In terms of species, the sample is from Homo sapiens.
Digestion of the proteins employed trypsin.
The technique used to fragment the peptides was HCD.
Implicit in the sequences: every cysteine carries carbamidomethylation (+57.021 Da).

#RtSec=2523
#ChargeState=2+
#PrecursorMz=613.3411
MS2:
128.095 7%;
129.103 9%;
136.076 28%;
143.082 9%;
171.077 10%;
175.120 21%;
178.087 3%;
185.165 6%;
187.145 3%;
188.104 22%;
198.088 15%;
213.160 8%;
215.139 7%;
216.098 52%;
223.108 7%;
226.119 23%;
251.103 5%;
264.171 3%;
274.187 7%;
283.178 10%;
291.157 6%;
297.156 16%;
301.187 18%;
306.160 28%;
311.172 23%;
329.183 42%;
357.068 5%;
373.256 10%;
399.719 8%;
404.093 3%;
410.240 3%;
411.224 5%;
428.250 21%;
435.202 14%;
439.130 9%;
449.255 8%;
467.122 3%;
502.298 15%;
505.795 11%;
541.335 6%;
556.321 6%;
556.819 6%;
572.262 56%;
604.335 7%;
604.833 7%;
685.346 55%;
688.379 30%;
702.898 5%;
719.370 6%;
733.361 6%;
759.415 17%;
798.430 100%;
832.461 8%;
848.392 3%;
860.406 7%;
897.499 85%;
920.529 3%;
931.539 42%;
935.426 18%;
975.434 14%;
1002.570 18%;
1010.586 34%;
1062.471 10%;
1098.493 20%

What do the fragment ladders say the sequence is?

Precursor: m/z 613.3411; charge: 2+; neutral mass: 1224.668 Da.

Reading the y ions from the C-terminus, with water plus a proton (19.018) as the start:
y1 175.120: +156.102 = R
y2 306.160: +131.040 = M
y3 435.202: +129.042 = a mass that would fit E
y4 572.262: +137.060 = H
y5 685.346: +113.084 = L/I
y6 798.430: +113.084 = L/I
y7 897.499: +99.069 = V
y8 1010.586: +113.087 = L/I
Beyond the last y ion, up to the whole peptide (MH+): 215.09 = possibly N + T, or Q + S

With a proton (1.007) as the starting point, the b ladder from the N-terminus reads:
b2 216.098: +215.091 = possibly N + T, or Q + S
b3 329.183: +113.085 = L/I
b4 428.250: +99.067 = V
b5 541.335: +113.085 = L/I
b ion 920.529: +379.194 = a stretch that the mass alone does not identify
What is left from the last b ion to MH+ less water: 287.14 = possibly M + R, or T + W

Reading, N- to C-terminus: [gap 215.091]LVLLH[gap 129.042]MR (unresolved stretches are given as masses). L = Leu or Ile.

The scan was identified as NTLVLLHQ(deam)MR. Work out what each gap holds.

215.091 = NT (calculated 215.091)
129.042 = Q(deam) (calculated 129.043)
Peptide mass: 1224.665 Da (calculated).

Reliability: 99%
Fragment assignments: 175.120 [y1 +R]; 306.160 [y2 +M]; 435.202 [y3 +Q(deam)]; 572.262 [y4 +H]; 685.346 [y5 +L]; 798.430 [y6 +L]; 399.719 [y6^2]; 897.499 [y7 +V]; 449.255 [y7^2]; 1010.586 [y8 +L]; 505.795 [y8^2]; 556.321 [y9^2 +T]; 216.098 [b2 +NT]; 329.183 [b3 +L]; 428.250 [b4 +V]; 541.335 [b5 +L]; 920.529 [b8 +LHQ(deam)]; 198.088 [b2-H2O]; 311.172 [b3-H2O]; 410.240 [b4-H2O]; 411.224 [b4-NH3]; 188.104 [a2]; 301.187 [a3]; 604.335 [precursor-H2O^2]; 604.833 [precursor-NH3^2]; 185.165 [internal LV-CO]; 187.145 [internal TL-CO]; 213.160 [internal LV]; 215.139 [internal TL]; 556.819 [y9^2 iso1]